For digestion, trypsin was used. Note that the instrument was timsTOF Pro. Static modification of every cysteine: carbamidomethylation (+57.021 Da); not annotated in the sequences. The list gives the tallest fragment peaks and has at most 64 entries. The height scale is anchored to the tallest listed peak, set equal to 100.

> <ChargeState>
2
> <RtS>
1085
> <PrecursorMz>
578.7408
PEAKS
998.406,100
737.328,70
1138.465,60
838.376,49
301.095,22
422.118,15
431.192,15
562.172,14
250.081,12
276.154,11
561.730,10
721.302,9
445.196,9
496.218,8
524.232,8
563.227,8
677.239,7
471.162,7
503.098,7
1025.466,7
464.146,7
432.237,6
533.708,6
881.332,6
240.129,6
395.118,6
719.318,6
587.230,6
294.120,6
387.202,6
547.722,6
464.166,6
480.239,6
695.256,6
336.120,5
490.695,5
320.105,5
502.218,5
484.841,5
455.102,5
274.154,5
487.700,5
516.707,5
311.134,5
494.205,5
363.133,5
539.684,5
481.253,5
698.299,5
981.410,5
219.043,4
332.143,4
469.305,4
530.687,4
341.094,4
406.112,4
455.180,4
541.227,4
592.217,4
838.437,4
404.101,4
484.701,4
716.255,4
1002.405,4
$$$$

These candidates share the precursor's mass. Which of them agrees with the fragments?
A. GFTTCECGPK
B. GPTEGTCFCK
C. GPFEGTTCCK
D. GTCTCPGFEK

D, which is GTCTCPGFEK.

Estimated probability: 0.99
Fragment matches: {"y_2+": 276.154, "b_3-H2O+": 301.095, "internal TCT": 363.133, "internal CTC": 422.118, "internal PGFE": 431.192, "y_4+": 480.239, "y_9-H2O++": 541.227, "b_5-H2O+": 562.172, "b_6+": 677.239, "b_7-H2O+": 716.255, "y_6-H2O+": 719.318, "y_6+": 737.328, "y_7+": 838.376, "b_8+": 881.332, "y_8+": 998.406}